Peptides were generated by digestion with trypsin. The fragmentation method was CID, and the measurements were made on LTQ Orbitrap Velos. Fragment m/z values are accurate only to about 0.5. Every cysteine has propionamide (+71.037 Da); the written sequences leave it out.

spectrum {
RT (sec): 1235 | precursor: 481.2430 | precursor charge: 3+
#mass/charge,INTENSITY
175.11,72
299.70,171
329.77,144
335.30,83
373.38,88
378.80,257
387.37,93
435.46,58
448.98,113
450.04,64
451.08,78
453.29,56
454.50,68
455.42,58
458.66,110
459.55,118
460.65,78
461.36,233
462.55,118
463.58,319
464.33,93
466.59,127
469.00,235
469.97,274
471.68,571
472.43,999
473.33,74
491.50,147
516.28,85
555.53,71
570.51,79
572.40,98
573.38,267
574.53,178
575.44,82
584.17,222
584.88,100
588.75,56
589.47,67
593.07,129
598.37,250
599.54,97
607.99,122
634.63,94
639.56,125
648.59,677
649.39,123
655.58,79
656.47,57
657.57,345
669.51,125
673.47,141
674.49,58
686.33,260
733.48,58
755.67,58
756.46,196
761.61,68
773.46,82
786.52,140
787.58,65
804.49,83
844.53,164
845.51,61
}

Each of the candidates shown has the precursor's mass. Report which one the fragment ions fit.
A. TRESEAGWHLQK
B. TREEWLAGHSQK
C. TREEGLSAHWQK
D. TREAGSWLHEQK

C fits best.

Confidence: very strong, 99%
Ions assigned: 648.59: b11²⁺ | 463.58: y8²⁺ | 573.38: b5 | 598.37: y4 | 461.36: y3 | 756.46: y6 | 844.53: b8 | 491.50: b9²⁺ | 593.07: y10²⁺ | 669.51: y5 | 639.56: b11-H2O²⁺ | 599.54: y4 isotope | 387.37: b3 or b7²⁺ | 516.28: b4 | 773.46: b7 | 845.51: b8 isotope | 435.46: y7²⁺